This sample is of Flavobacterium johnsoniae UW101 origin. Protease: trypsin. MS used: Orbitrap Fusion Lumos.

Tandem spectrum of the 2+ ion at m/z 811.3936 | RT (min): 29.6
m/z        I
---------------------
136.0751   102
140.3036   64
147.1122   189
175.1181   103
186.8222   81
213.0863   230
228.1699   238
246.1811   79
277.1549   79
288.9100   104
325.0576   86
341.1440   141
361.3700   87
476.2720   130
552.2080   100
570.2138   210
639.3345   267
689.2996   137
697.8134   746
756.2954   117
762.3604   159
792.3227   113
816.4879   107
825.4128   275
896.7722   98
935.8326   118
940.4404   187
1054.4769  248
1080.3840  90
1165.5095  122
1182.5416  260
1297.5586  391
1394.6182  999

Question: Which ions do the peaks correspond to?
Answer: 147.1122 y1+ +K; 246.1811 y2+ +V; 476.2720 y4+ +ET; 639.3345 y5+ +Y; 825.4128 y6+ +W; 940.4404 y7+ +D; 1054.4769 y8+ +N; 1182.5416 y9+ +Q; 1297.5586 y10+ +D; 1394.6182 y11+ +P; 697.8134 y11++; 228.1699 b2+ +VK; 1165.5095 y9-NH3+; 689.2996 y11-NH3++; 213.0863 internal PD; 341.1440 internal PDQ; 570.2138 internal PDQND; 756.2954 internal PDQNDW; 136.0751 imm Y

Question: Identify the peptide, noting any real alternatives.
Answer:
- VKPDQNDWYETVK: 0.99

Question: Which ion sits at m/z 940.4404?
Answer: mz=940.4404; ion=y7+; description=the last 7 residues (DWYETVK), charge 1+

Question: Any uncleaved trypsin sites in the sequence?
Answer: None.

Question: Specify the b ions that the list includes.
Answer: b2.

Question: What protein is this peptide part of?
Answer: Candidate alpha-glycosidase Glycoside hydrolase family 13 (Fjoh_2593, A5FGP4), residues 233 to 245.